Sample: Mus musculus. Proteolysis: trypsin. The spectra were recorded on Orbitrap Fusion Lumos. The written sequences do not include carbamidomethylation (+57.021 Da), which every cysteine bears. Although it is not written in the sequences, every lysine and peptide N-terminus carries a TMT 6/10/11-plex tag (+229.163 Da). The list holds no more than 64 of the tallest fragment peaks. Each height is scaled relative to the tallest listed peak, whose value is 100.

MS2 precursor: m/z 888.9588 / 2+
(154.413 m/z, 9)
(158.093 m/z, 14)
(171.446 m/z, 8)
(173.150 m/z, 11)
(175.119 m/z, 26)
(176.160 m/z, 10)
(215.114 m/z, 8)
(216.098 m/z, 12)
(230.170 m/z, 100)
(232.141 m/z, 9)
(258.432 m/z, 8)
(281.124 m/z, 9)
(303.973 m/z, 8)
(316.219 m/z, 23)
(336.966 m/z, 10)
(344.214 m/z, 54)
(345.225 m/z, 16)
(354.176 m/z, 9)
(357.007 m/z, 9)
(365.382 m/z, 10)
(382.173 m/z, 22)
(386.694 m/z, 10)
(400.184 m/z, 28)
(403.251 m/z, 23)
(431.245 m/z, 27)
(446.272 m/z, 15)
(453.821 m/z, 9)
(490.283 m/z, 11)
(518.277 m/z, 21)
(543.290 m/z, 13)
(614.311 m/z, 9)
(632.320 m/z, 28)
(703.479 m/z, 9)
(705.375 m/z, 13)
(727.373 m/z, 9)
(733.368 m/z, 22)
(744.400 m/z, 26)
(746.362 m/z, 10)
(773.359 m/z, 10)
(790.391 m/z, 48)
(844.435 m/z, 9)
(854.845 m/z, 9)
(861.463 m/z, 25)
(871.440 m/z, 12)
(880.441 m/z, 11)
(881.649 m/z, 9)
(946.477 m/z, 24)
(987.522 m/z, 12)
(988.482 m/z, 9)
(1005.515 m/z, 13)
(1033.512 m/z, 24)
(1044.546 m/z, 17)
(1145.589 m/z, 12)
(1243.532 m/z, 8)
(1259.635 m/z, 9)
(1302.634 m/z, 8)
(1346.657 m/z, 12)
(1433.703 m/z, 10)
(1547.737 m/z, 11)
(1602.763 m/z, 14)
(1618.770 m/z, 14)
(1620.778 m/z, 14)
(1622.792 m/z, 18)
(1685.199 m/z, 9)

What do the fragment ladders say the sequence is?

The precursor, m/z 888.9588 with charge state 2+, has neutral mass 1775.903 Da.

y series, C-terminal end first, starting from the mass of water plus a proton (19.018):
y1 175.119: +156.101 = R
y2 232.141: +57.022 = G
y3 345.225: +113.084 = L/I
y4 446.272: +101.047 = T
y? 744.400: +298.128 = a gap (residues unknown)
y? 987.522: +243.122 = a mass that would fit R + S
y? 1044.546: +57.024 = G
y? 1145.589: +101.043 = T
y? 1259.635: +114.046 = N
y? 1346.657: +87.022 = S
y? 1433.703: +87.046 = S
Interval from the last y ion to the full peptide (MH+): 343.21 = N with the terminal +229.16

Take a proton (1.007) as the start and read the b series from the N-terminus:
b1 344.214: +343.207 = N with the terminal +229.16
b2 431.245: +87.031 = S
b3 518.277: +87.032 = S
b4 632.320: +114.043 = N
b5 733.368: +101.048 = T
b6 790.391: +57.023 = G
b? 946.477: +156.086 = a mass that would fit R, or G + V
b? 1033.512: +87.035 = S

What the steps support is NSSNTG{156.086}S{298.128}TLGR; they leave the rest open. L is written for L/I.

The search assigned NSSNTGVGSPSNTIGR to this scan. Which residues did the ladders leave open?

156.086: VG, 156.090 by calculation
298.128: PSN, 298.128 by calculation
The whole peptide comes to 1775.896 Da, against 1775.903 measured.

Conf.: high, 99%
Identified fragments:
y1-NH3 158.09
y1 175.12
y2-NH3 215.11
int. NT 216.10
whole tag 230.17
y2 232.14
a1 316.22
b1 344.21
y3 345.23
int. PSNT 400.18
a2 403.25
b2 431.25
y4 446.27
a3 490.28
b3 518.28
y5-NH3 543.29
b4-H2O 614.31
b4 632.32
a5 705.38
y7-NH3 727.37
b5 733.37
y7 744.40
b6-NH3 773.36
b6 790.39
b7-H2O 871.44
p-NH3 2+ 880.44
b8 946.48
y10 987.52
a9 1005.52
b9 1033.51
y11 1044.55
y12 1145.59
y13 1259.64
y14 1346.66
y15 1433.70